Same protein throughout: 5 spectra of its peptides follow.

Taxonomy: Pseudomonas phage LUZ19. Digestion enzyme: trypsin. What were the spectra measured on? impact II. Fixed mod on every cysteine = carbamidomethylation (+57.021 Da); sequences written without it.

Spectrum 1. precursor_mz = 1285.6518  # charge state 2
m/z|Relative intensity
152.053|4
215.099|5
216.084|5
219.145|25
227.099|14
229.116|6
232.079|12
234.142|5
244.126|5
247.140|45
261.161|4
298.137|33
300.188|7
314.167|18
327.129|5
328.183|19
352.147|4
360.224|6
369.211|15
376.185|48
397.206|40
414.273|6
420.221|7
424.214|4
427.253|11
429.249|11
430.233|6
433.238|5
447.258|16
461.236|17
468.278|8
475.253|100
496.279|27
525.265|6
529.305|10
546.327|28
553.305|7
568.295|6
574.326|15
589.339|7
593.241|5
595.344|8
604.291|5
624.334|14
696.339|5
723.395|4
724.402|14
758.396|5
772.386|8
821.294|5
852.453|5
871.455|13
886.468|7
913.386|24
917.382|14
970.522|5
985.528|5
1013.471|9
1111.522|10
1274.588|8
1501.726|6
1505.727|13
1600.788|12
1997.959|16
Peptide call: VFLDVPEAVVGAVYVVGCEFWSK
Confidence: near certain, 99%
Peaks accounted for: 219.145 (a2+), 234.142 (y2+), 247.140 (b2+), 298.137 (int. PEA), 328.183 (int. LDV), 360.224 (b3+), 376.185 (int. FLD), 397.206 (int. VPEA), 420.221 (y3+), 447.258 (a4+), 475.253 (b4+), 496.279 (int. PEAVV), 546.327 (a5+), 574.326 (b5+), 696.339 (y5+), 871.455 (b8+), 913.386 (y7+), 970.522 (b9+), 1111.522 (y9+), 1274.588 (y10+), 1501.726 (y13+), 1600.788 (y14+)

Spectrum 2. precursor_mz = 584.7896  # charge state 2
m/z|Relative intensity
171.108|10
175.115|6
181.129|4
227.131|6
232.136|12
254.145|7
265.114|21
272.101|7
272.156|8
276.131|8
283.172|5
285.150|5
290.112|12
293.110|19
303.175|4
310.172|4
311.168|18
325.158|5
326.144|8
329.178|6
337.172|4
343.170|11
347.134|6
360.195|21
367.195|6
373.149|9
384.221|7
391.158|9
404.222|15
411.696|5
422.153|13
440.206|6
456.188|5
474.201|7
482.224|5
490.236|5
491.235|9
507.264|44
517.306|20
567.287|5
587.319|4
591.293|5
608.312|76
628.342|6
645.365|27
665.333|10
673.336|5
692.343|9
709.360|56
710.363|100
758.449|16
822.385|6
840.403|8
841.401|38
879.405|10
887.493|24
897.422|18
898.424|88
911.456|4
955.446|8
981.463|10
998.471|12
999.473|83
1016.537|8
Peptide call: GITGMTTFQGR
Confidence: near certain, 99%
Peaks accounted for: 175.115 (y1+), 232.136 (y2+), 254.145 (b3-H2O+), 272.156 (b3+), 311.168 (b4-H2O+), 329.178 (b4+), 343.170 (y3-NH3+), 360.195 (y3+), 411.696 (y7-H2O++), 440.206 (y8-H2O++), 490.236 (y4-NH3+), 491.235 (y9-NH3++), 507.264 (y4+), 591.293 (y5-NH3+), 608.312 (y5+), 692.343 (y6-NH3+), 709.360 (y6+), 822.385 (y7-H2O+), 840.403 (y7+), 879.405 (y8-H2O+), 897.422 (y8+), 981.463 (y9-NH3+), 998.471 (y9+)

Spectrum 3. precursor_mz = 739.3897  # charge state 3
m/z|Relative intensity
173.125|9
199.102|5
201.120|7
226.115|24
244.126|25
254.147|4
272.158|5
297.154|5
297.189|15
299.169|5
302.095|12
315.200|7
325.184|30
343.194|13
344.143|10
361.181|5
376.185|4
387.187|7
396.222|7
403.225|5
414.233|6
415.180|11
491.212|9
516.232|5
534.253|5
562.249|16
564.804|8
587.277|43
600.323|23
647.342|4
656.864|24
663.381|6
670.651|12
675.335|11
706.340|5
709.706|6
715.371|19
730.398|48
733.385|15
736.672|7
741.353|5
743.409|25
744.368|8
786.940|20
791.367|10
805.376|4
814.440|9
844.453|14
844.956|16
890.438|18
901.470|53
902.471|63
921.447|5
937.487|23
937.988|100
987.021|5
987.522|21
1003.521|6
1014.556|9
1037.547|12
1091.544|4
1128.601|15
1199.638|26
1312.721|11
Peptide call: AATVADDLFIANLSVKPEADR
Confidence: near certain, 99%
Peaks accounted for: 244.126 (b3+), 272.158 (int. ATV), 299.169 (int. IAN), 302.095 (int. ADD), 315.200 (a4+), 325.184 (b4-H2O+), 343.194 (b4+), 344.143 (int. DDL), 361.181 (y3+), 376.185 (int. DLF), 387.187 (int. TVAD), 396.222 (b5-H2O+), 414.233 (b5+), 415.180 (int. ADDL), 491.212 (int. DDLF), 564.804 (y10++), 587.277 (y5+), 600.323 (y11++), 656.864 (y12++), 715.371 (y6+), 730.398 (y13++), 733.385 (precursor-H2O+++), 786.940 (y14++), 814.440 (y7+), 844.453 (y15++), 844.956 (y15++ M+1), 901.470 (y8+), 937.487 (y17++), 987.021 (y18++), 1014.556 (y9+), 1037.547 (y19++), 1128.601 (y10+), 1199.638 (y11+), 1312.721 (y12+)

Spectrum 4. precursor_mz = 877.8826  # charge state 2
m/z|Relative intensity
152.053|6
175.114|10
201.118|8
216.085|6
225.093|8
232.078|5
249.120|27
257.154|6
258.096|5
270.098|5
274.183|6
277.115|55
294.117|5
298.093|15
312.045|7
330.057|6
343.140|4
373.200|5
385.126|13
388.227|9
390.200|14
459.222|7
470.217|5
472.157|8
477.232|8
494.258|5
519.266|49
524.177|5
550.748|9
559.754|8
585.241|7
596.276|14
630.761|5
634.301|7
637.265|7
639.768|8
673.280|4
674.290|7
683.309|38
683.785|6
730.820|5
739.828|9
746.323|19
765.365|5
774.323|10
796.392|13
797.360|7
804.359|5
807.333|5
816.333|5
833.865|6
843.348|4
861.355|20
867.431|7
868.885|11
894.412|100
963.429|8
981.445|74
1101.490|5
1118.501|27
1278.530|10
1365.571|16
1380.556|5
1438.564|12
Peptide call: FELSCHSPYDMNVR
Confidence: near certain, 99%
Peaks accounted for: 249.120 (a2+), 274.183 (y2+), 277.115 (b2+), 385.126 (int. SCH), 388.227 (y3+), 390.200 (b3+), 459.222 (b4-H2O+), 472.157 (int. SCHS), 477.232 (b4+), 519.266 (y4+), 524.177 (int. YDMN), 550.748 (y9-H2O++), 559.754 (y9++), 630.761 (y10-H2O++), 634.301 (y5+), 637.265 (b5+), 639.768 (y10++), 674.290 (y11-H2O++), 730.820 (y12-H2O++), 739.828 (y12++), 746.323 (a6+), 774.323 (b6+), 797.360 (y6+), 804.359 (y13++), 843.348 (b7-H2O+), 861.355 (b7+), 868.885 (precursor-H2O++), 894.412 (y7+), 963.429 (y8-H2O+), 981.445 (y8+), 1101.490 (y9-NH3+), 1118.501 (y9+), 1278.530 (y10+), 1365.571 (y11+)

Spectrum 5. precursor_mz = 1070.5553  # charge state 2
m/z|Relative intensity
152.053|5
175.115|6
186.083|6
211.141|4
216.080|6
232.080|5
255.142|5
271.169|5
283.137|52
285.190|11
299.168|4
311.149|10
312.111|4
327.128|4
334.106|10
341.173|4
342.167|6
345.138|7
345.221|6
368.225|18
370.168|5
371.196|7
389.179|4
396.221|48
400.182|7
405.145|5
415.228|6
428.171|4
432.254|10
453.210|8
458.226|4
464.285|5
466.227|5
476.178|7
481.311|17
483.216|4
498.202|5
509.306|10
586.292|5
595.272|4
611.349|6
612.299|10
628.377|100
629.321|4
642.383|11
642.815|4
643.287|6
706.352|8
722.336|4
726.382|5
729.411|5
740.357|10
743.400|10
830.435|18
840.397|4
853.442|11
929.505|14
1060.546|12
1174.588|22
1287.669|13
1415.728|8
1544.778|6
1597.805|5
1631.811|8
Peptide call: LPGQLSEQINMVSDPVSGLR
Confidence: near certain, 99%
Peaks accounted for: 211.141 (b2+), 283.137 (int. PGQ), 327.128 (int. SEQ-H2O), 345.138 (int. SEQ), 345.221 (y3+), 368.225 (a4+), 396.221 (b4+), 415.228 (y4-NH3+), 432.254 (y4+), 458.226 (int. QLSE), 481.311 (a5+), 509.306 (b5+), 611.349 (y6-NH3+), 612.299 (int. PGQLSE), 628.377 (y6+), 726.382 (y7-NH3+), 743.400 (y7+), 830.435 (y8+), 853.442 (b8+), 929.505 (y9+), 1060.546 (y10+), 1174.588 (y11+), 1287.669 (y12+), 1415.728 (y13+), 1544.778 (y14+), 1631.811 (y15+)

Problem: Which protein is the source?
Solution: Tail tubular protein B (gp34, A9J7C0).

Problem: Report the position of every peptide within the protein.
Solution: LPGQLSEQINMVSDPVSGLR (24-43), AATVADDLFIANLSVKPEADR (118-138), GITGMTTFQGR (389-399), VFLDVPEAVVGAVYVVGCEFWSK (688-710), FELSCHSPYDMNVR (798-811).

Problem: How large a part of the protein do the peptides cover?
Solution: Coverage 11% (89/826 residues).